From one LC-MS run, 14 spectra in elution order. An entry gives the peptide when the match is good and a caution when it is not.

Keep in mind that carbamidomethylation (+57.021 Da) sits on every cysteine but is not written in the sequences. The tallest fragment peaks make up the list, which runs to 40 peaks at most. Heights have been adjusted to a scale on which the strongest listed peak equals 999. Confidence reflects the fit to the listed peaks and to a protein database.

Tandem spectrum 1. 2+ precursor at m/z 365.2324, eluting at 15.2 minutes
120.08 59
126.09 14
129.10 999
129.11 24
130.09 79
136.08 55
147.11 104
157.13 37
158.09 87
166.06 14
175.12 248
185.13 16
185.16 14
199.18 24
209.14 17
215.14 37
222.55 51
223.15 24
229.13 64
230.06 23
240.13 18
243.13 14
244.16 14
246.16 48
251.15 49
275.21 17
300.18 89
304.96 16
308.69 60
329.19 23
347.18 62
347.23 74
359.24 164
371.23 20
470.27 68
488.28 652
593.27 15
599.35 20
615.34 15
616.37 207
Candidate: LSGLLAR
Estimated probability: 0.45
Lower-ranked matches: LKNIGGK - 0.15
Assigned peaks, assuming the first: 175.12 (y1), 246.16 (y2), 359.24 (y3), 616.37 (y6), 308.69 (y6²⁺), 371.23 (b4), 158.09 (y1-NH3), 229.13 (y2-NH3), 599.35 (y6-NH3), 300.18 (y6-NH3²⁺), 240.13 (b3-H2O), 129.11 (imm R)

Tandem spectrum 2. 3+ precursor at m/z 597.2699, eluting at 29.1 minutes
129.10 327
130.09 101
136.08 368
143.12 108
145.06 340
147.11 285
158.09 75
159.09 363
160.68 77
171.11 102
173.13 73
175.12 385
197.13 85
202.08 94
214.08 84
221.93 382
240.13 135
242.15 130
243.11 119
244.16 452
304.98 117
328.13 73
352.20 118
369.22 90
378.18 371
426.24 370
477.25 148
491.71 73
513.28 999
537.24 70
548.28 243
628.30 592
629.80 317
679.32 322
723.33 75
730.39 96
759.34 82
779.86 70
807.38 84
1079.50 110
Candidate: unknown

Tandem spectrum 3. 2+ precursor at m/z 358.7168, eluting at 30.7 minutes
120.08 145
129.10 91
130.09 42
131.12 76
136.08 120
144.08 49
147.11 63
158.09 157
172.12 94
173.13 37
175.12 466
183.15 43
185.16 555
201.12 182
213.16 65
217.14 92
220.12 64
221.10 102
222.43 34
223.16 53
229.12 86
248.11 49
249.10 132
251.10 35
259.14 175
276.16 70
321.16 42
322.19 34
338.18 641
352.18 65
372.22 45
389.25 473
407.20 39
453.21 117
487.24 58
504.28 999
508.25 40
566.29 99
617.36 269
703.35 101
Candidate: no peptide assigned

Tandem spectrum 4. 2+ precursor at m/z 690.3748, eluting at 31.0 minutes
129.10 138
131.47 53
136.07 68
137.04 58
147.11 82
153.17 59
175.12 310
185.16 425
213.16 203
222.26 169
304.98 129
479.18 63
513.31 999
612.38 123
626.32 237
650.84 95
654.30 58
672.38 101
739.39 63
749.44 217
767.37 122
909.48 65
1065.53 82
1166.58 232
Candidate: none found

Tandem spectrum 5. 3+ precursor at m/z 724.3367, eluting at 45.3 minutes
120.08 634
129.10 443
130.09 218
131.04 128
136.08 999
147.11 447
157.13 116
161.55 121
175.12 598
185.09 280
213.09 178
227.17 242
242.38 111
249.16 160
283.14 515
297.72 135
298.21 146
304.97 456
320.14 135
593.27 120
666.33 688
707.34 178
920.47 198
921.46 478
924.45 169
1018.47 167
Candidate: no peptide assigned

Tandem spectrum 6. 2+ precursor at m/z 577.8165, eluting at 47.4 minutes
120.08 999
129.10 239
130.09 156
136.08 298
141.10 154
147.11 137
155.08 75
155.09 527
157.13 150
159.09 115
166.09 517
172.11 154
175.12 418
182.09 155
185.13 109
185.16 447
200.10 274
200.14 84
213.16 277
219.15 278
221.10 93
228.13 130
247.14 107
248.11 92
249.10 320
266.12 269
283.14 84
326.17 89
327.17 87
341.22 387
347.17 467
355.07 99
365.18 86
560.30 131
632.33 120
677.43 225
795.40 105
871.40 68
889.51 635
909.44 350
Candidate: HQPDLIYLR
Estimated probability: 0.55
Assigned peaks: 175.12 (y1), 677.43 (y5), 889.51 (y7), 266.12 (b2), 248.11 (b2-H2O), 249.10 (b2-NH3), 326.17 (internal-PDL), 136.08 (imm Y)

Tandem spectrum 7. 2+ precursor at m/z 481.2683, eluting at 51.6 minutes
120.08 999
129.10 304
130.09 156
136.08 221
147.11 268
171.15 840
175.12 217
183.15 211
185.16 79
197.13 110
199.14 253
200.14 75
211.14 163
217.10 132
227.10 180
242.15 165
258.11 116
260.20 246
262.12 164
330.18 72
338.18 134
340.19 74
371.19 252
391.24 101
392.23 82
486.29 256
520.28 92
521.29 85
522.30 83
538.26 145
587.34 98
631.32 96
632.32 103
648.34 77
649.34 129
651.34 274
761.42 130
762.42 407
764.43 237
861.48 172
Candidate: FNITPEIK
Estimated probability: 0.90
Assigned peaks: 147.11 (y1), 260.20 (y2), 486.29 (y4), 587.34 (y5), 262.12 (b2), 129.10 (y1-H2O), 130.09 (y1-NH3), 340.19 (internal-PEI), 120.08 (imm F)

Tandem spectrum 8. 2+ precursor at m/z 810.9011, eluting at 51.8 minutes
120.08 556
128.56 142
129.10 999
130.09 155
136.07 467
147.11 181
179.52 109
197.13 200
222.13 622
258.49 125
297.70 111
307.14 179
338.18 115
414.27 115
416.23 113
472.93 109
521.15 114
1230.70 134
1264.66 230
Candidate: no peptide assigned

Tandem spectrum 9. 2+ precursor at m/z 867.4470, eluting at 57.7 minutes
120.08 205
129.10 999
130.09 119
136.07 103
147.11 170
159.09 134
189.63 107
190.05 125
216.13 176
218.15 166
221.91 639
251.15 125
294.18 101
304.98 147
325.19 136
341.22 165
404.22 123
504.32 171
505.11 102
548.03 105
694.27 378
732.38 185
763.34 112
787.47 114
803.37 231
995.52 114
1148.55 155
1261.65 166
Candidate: unidentified

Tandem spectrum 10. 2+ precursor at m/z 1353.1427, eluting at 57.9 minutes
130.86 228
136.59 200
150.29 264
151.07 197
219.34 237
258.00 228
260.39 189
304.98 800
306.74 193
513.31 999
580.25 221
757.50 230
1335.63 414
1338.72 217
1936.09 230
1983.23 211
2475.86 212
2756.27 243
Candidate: no reliable match

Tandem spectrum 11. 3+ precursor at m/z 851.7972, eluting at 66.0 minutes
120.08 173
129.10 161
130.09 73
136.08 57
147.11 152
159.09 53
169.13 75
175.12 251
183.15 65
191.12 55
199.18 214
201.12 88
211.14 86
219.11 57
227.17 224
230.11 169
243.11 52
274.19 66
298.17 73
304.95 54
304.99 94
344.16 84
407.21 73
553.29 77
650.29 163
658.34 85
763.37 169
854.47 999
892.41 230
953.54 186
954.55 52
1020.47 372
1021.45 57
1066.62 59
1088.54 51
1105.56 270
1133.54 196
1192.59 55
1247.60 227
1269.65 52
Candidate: IGTSPLKEDKEAFAIVPVSPAEVR
Estimated probability: 0.90
Assigned peaks: 175.12 (y1), 274.19 (y2), 658.34 (y6), 854.47 (y8), 953.54 (y9), 1066.62 (y10), 1269.65 (b12), 298.17 (internal-SPL), 120.08 (imm F)

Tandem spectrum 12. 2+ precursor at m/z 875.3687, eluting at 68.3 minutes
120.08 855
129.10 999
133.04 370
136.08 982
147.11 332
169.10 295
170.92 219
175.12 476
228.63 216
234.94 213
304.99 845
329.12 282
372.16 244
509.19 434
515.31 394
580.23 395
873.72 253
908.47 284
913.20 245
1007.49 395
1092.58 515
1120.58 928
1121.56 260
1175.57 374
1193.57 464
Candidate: none found

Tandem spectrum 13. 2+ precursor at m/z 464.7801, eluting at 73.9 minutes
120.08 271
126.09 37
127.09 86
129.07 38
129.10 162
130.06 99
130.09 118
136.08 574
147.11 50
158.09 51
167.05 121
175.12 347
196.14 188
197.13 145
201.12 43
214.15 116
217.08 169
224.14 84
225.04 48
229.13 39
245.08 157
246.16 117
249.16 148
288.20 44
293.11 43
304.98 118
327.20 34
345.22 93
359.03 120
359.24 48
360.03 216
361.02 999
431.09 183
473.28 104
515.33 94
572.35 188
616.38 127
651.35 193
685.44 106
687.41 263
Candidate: KDIGNIIR
Estimated probability: 0.90
Assigned peaks: 175.12 (y1), 288.20 (y2), 515.33 (y4), 572.35 (y5), 685.44 (y6), 158.09 (y1-NH3)

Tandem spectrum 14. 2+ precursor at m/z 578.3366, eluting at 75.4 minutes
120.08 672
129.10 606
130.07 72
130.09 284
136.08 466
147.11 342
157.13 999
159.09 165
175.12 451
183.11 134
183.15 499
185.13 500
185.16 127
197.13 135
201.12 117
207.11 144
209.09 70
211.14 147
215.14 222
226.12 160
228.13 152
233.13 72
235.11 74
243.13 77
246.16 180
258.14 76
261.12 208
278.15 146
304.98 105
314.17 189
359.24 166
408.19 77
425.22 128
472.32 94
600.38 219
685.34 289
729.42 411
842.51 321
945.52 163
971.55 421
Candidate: unidentified

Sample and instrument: Sample source (organism): Mus musculus. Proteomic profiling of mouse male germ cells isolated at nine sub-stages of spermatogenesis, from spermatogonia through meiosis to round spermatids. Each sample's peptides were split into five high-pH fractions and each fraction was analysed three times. Conditions of this sample: material: male germ cells; fraction: fraction 3. The peptides come from proteins digested with trypsin. Fragment spectra were generated by HCD and measured on Q Exactive HF.